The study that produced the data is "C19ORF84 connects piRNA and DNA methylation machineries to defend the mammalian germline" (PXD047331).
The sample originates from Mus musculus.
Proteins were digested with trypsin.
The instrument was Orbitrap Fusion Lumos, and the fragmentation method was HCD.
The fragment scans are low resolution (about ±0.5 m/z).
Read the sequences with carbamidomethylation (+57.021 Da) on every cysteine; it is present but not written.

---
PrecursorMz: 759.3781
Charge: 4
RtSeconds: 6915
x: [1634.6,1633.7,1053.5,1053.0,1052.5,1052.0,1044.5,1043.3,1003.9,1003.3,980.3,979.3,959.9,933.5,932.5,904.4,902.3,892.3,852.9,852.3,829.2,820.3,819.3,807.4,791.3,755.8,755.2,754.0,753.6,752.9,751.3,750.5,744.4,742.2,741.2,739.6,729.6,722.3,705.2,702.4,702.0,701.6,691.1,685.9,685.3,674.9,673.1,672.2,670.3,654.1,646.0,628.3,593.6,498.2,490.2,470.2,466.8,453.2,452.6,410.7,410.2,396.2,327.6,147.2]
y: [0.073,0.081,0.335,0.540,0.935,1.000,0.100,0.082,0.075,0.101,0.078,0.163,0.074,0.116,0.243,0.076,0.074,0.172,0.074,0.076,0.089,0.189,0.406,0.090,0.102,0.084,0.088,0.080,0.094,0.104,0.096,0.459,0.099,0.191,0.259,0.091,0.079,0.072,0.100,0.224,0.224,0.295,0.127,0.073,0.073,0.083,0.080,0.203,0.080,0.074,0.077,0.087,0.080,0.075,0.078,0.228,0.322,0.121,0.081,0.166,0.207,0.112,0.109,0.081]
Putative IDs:
  GRPITM[Oxidation]FIPSDVDNYDDIRTELPPEK (0.90)
Modified residues: oxidation on M6
Calculated monoisotopic mass: 3033.4754 Da
Precursor error: +2.6 ppm
Intensity explained: 40%
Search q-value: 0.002
Taxon: Mus musculus
Order taken from the database: G1-M6, V12-L22, P23-E25
Assigned peaks:
y1: 147.2
y4: 470.2
y15²⁺: 902.3
y16²⁺: 959.9
y17²⁺: 1003.3
y18²⁺: 1052.0
y18³⁺: 701.6
y19³⁺: 739.6
b6: 672.2
b7: 819.3
b7²⁺: 410.2
b8: 932.5
b8²⁺: 466.8
y4-NH3: 453.2
b6-H2O: 654.1
a4: 396.2
a7: 791.3
a8: 904.4
b6 iso1: 673.1
b7 iso1: 820.3
b8 iso1: 933.5